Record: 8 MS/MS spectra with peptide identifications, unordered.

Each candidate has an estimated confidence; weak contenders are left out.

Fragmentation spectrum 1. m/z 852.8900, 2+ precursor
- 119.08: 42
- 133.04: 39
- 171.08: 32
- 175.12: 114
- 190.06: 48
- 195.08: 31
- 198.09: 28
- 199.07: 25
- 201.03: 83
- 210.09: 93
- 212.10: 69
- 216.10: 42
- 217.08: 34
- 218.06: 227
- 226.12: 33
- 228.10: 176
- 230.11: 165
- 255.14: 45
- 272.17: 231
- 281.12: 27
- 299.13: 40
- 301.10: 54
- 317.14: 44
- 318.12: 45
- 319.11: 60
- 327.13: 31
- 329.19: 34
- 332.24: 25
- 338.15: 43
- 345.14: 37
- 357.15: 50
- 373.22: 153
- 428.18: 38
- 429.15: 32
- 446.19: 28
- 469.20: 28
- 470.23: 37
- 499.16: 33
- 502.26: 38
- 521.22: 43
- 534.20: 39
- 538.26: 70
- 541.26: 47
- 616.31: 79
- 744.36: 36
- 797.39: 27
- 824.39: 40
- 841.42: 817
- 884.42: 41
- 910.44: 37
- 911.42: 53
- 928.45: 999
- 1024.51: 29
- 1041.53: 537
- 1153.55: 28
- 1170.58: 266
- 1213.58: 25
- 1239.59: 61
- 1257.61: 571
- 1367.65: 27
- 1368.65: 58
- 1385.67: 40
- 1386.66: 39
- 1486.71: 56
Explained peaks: 175.12 = y1 | 272.17 = y2 | 373.22 = y3 | 502.26 = y4 | 616.31 = y5 | 744.36 = y6 | 841.42 = y7 | 928.45 = y8 | 1041.53 = y9 | 1170.58 = y10 | 1257.61 = y11 | 1385.67 = y12 | 1486.71 = y13 | 218.06 = b2 | 319.11 = b3 | 534.20 = b5 | 255.14 = y2-NH3 | 824.39 = y7-NH3 | 910.44 = y8-H2O | 911.42 = y8-NH3 | 1024.51 = y9-NH3 | 1153.55 = y10-NH3 | 1239.59 = y11-H2O | 1367.65 = y12-H2O | 1368.65 = y12-NH3 | 301.10 = b3-H2O | 429.15 = b4-H2O | 190.06 = a2 | 198.09 = int(QS-H2O) | 199.07 = int(SE-H2O) | 212.10 = int(TQ-H2O) | 216.10 = int(QS) | 217.08 = int(SE) | 226.12 = int(PQ) | 230.11 = int(TQ) | 299.13 = int(TQS-H2O) | 317.14 = int(TQS) | 327.13 = int(QSE-H2O) | 345.14 = int(QSE) | 446.19 = int(TQSE) | 469.20 = int(PQNE) | 133.04 = immonium C(cam)
Putative peptide: GC(cam)TQSEISPQNETPR isolated at M+1, probability 99%

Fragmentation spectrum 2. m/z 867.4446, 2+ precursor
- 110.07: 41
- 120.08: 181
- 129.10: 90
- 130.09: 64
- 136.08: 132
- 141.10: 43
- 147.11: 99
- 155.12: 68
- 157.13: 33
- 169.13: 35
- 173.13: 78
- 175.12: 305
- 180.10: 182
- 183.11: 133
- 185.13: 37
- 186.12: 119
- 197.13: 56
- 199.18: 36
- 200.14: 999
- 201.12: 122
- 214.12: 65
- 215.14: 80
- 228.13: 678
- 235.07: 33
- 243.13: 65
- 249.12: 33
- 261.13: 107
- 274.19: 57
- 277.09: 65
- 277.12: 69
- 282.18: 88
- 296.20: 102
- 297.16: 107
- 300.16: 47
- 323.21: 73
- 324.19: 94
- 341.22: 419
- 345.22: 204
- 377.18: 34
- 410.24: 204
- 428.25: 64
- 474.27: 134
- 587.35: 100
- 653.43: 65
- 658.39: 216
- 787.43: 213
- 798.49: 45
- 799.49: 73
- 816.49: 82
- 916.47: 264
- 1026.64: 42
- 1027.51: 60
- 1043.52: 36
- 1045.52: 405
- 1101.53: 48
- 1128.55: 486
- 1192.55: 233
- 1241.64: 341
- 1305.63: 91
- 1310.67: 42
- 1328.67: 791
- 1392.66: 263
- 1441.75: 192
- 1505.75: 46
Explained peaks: 175.12 = y1 | 274.19 = y2 | 345.22 = y3 | 474.27 = y4 | 587.35 = y5 | 658.39 = y6 | 787.43 = y7 | 916.47 = y8 | 1045.52 = y9 | 1192.55 = y10 | 1305.63 = y11 | 1392.66 = y12 | 1505.75 = y13 | 228.13 = b2 | 341.22 = b3 | 428.25 = b4 | 1027.51 = y9-H2O | 1128.55 = y10-CH4SO | 1241.64 = y11-CH4SO | 1328.67 = y12-CH4SO | 1441.75 = y13-CH4SO | 323.21 = b3-H2O | 324.19 = b3-NH3 | 410.24 = b4-H2O | 200.14 = a2 | 157.13 = int(AL-CO) | 173.13 = int(LS-CO) | 183.11 = int(LS-H2O) | 185.13 = int(AL) | 201.12 = int(LS) | 215.14 = int(LE-CO) | 243.13 = int(LE) | 261.13 = int(LM(ox)) | 277.09 = int(M(ox)E) | 300.16 = int(EAV)
Putative peptide: NLLSLM(ox)EEEALEAVR isolated at M+1, probability 99%

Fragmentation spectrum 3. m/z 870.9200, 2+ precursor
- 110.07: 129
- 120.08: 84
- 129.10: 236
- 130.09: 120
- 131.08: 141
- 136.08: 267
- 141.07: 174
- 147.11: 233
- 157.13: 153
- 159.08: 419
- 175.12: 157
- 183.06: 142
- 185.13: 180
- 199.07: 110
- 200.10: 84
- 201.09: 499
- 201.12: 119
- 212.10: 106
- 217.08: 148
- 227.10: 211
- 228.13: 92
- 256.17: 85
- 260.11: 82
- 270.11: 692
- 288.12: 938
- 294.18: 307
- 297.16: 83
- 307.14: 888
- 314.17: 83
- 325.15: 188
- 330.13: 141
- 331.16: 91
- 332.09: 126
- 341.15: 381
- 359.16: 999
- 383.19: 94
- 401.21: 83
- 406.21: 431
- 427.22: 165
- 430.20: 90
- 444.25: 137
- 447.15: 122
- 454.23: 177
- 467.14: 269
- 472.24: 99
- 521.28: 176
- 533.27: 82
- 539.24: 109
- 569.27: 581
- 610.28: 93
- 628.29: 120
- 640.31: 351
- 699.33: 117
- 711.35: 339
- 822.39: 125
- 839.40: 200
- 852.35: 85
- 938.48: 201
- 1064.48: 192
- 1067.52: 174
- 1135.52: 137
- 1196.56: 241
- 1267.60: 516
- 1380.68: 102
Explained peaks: 147.11 = y1 | 307.14 = y2 | 406.21 = y3 | 569.27 = y4 | 640.31 = y5 | 711.35 = y6 | 839.40 = y7 | 938.48 = y8 | 1067.52 = y9 | 1196.56 = y10 | 1267.60 = y11 | 1380.68 = y12 | 159.08 = b2 | 288.12 = b3 | 359.16 = b4 | 472.24 = b5 | 129.10 = y1-H2O | 130.09 = y1-NH3 | 822.39 = y7-NH3 | 141.07 = b2-H2O | 270.11 = b3-H2O | 341.15 = b4-H2O | 454.23 = b5-H2O | 131.08 = a2 | 331.16 = a4 | 444.25 = a5 | 157.13 = int(AI-CO) | 185.13 = int(AI) | 199.07 = int(SE-H2O) | 200.10 = int(QA) | 201.09 = int(EA) | 217.08 = int(SE) | 228.13 = int(VQ) | 256.17 = int(AIA) | 260.11 = int(VC(cam)) | 314.17 = int(EAI) | 330.13 = int(AEE) | 136.08 = immonium Y
Putative peptide: ASEAIAEEVQAAYVC(cam)K isolated at M+2, probability 99%

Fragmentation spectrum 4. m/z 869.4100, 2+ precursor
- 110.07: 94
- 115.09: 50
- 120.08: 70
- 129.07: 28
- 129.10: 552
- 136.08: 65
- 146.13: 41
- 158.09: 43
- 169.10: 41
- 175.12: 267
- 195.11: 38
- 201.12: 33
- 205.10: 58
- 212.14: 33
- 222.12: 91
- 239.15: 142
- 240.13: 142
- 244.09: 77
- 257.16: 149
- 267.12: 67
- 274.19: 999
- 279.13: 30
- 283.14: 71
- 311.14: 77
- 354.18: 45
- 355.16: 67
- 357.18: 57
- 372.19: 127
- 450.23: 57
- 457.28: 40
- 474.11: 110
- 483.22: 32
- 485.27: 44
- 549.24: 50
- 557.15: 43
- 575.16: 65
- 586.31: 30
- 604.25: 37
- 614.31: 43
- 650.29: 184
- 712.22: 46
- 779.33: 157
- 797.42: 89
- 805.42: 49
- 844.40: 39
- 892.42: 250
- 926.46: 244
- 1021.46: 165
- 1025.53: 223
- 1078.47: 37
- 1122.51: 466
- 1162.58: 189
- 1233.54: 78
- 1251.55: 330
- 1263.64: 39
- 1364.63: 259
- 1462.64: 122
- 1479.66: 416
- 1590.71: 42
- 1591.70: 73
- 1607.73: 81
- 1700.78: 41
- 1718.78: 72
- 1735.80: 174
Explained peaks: 175.12 = y1 | 274.19 = y2 | 650.29 = y5 | 779.33 = y6 | 892.42 = y7 | 1021.46 = y8 | 1122.51 = y9 | 1251.55 = y10 | 1364.63 = y11 | 1479.66 = y12 | 1607.73 = y13 | 257.16 = b2 | 372.19 = b3 | 485.27 = b4 | 614.31 = b5 | 844.40 = b7 | 1462.64 = b12 | 158.09 = y1-NH3 | 1233.54 = y10-H2O | 239.15 = b2-H2O | 240.13 = b2-NH3 | 354.18 = b3-H2O | 355.16 = b3-NH3 | 457.28 = a4 | 586.31 = a5 | 244.09 = int(QD) | 357.18 = int(QDL)
Putative peptide: KQDLETELETC(cam)DVR isolated at M+2, probability 90%

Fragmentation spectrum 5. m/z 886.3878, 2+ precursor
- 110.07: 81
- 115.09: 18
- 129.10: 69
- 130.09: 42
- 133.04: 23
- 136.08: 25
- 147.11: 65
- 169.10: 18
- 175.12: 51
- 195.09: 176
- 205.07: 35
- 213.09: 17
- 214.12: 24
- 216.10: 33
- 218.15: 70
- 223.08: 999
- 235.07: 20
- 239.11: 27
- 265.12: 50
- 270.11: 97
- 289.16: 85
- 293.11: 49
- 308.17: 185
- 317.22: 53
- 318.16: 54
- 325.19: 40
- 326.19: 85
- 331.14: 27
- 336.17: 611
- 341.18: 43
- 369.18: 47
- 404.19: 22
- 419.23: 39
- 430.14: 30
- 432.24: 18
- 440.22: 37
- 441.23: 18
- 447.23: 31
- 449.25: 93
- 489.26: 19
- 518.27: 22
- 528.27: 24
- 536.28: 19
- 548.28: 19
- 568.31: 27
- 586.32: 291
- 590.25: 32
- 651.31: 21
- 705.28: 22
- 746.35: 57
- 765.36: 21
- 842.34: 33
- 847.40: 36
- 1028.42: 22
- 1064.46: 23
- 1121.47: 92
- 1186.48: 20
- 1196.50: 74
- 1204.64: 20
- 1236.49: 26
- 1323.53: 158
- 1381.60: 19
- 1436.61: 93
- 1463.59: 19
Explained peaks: 147.11 = y1 | 218.15 = y2 | 317.22 = y3 | 432.24 = y4 | 586.32 = y6 | 746.35 = y7 | 847.40 = y8 | 1064.46 = y10 | 1121.47 = y11 | 1236.49 = y12 | 1323.53 = y13 | 1436.61 = y14 | 223.08 = b2 | 336.17 = b3 | 449.25 = b4 | 536.28 = b5 | 651.31 = b6 | 765.36 = b8 | 129.10 = y1-H2O | 130.09 = y1-NH3 | 568.31 = y6-H2O | 205.07 = b2-H2O | 318.16 = b3-H2O | 518.27 = b5-H2O | 195.09 = a2 | 308.17 = a3 | 270.11 = int(PGD) | 369.18 = int(PGDV) | 430.14 = int(C(cam)PGD) | 440.22 = int(PGDVA) | 110.07 = immonium H | 133.04 = immonium C(cam)
Putative peptide: (fo)-GHIISDGGC(cam)TC(cam)PGDVAK, probability 90%

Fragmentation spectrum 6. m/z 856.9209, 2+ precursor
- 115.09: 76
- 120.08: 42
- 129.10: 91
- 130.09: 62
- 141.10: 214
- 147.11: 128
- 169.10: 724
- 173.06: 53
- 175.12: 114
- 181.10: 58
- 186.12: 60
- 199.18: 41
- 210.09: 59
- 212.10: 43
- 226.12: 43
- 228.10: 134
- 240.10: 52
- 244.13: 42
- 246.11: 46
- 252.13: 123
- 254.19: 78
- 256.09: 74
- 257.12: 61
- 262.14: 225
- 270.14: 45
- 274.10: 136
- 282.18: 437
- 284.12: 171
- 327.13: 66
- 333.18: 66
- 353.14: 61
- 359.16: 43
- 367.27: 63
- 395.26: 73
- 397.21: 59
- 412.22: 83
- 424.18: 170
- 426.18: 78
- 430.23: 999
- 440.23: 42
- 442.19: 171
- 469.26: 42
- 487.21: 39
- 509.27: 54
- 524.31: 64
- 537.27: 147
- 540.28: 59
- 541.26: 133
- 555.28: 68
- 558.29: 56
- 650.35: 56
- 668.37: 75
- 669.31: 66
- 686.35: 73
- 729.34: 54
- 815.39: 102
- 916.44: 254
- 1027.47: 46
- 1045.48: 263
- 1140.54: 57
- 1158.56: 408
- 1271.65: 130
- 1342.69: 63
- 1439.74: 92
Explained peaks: 147.11 = y1 | 262.14 = y2 | 333.18 = y3 | 430.23 = y4 | 558.29 = y5 | 686.35 = y6 | 815.39 = y7 | 916.44 = y8 | 1045.48 = y9 | 1158.56 = y10 | 1271.65 = y11 | 1342.69 = y12 | 1439.74 = y13 | 173.06 = b2 | 274.10 = b3 | 442.19 = b5 | 555.28 = b6 | 129.10 = y1-H2O | 130.09 = y1-NH3 | 244.13 = y2-H2O | 540.28 = y5-H2O | 541.26 = y5-NH3 | 1027.47 = y9-H2O | 256.09 = b3-H2O | 353.14 = b4-H2O | 424.18 = b5-H2O | 537.27 = b6-H2O | 650.35 = b7-H2O | 246.11 = a3 | 141.10 = int(PA-CO) | 169.10 = int(PA) | 226.12 = int(QP) | 252.13 = int(TPA-H2O) | 257.12 = int(QQ) | 270.14 = int(TPA) | 282.18 = int(PAI) | 284.12 = int(PAD) | 359.16 = int(TEQ) | 395.26 = int(PAIL) | 487.21 = int(TEQQ) | 524.31 = int(PAILE)
Putative peptide: N(deam)GTPAILETEQQPADK, probability 99%

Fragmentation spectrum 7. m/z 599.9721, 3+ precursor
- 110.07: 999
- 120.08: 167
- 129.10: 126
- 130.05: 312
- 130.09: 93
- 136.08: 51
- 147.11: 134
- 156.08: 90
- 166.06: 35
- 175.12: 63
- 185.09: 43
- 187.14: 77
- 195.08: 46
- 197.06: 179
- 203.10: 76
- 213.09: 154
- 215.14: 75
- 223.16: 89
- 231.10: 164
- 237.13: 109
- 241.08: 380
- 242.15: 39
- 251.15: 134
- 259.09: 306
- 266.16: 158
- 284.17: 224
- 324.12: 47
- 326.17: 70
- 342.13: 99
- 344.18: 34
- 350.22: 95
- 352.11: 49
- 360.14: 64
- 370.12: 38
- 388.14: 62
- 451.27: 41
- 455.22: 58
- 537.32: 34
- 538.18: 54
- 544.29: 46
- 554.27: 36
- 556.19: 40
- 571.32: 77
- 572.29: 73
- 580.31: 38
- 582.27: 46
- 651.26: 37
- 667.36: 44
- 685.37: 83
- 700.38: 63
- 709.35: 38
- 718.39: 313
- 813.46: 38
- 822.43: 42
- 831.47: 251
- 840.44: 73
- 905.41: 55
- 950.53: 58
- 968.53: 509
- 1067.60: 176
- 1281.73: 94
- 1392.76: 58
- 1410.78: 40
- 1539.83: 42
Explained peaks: 147.11 = y1 | 284.17 = y2 | 571.32 = y5 | 718.39 = y6 | 831.47 = y7 | 968.53 = y8 | 1067.60 = y9 | 1281.73 = y11 | 1410.78 = y12 | 130.05 = b1 | 259.09 = b2 | 388.14 = b3 | 129.10 = y1-H2O | 130.09 = y1-NH3 | 266.16 = y2-H2O | 700.38 = y6-H2O | 813.46 = y7-H2O | 950.53 = y8-H2O | 1392.76 = y12-H2O | 241.08 = b2-H2O | 370.12 = b3-H2O | 231.10 = a2 | 360.14 = a3 | 187.14 = int(TL-CO) | 215.14 = int(TL) | 223.16 = int(HI-CO) | 237.13 = int(VH) | 251.15 = int(HI) | 326.17 = int(ETL-H2O) | 344.18 = int(ETL) | 350.22 = int(LVH) | 451.27 = int(TLVH) | 110.07 = immonium H | 120.08 = immonium F
Putative peptide: (fo)-TEEETLVHIFSSLHK, probability 85%

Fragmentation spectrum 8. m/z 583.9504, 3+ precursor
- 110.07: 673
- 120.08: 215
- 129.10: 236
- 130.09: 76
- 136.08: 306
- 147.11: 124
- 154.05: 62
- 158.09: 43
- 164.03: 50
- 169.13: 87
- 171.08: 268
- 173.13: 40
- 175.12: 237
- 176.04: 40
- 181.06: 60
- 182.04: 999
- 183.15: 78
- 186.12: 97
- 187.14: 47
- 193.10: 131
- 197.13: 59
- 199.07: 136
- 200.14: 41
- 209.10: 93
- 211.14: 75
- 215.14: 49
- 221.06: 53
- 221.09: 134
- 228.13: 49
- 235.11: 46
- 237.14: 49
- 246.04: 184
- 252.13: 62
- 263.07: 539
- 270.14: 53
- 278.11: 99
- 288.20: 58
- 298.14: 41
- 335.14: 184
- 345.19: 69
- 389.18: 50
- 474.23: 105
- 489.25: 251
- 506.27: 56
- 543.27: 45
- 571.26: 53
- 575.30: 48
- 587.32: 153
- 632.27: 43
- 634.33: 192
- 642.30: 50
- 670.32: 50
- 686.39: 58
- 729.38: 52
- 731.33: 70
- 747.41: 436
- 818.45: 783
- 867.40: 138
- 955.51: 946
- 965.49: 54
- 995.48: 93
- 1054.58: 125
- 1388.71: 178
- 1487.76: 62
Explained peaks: 175.12 = y1 | 288.20 = y2 | 506.27 = y3 | 634.33 = y4 | 747.41 = y5 | 818.45 = y6 | 955.51 = y7 | 1054.58 = y8 | 1388.71 = y11 | 263.07 = b2 | 158.09 = y1-NH3 | 489.25 = y3-NH3 | 199.07 = b2-CH4SO | 298.14 = b3-CH4SO | 632.27 = b6-CH4SO | 731.33 = b7-CH4SO | 193.10 = int(GY-CO) | 209.10 = int(HA) | 221.09 = int(GY) | 237.14 = int(VH) | 278.11 = int(YN) | 335.14 = int(GYN) | 110.07 = immonium H | 136.08 = immonium Y
Putative peptide: DM(ox)VGYNVHALQW(diox)LR, probability 90%

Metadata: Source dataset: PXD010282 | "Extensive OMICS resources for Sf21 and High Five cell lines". Species listed for the study: Spodoptera frugiperda and Trichoplusia ni. The digesting enzyme was trypsin. These are deconvoluted peaks, so an ion of higher charge, the precursor included, can appear at its 1+ m/z.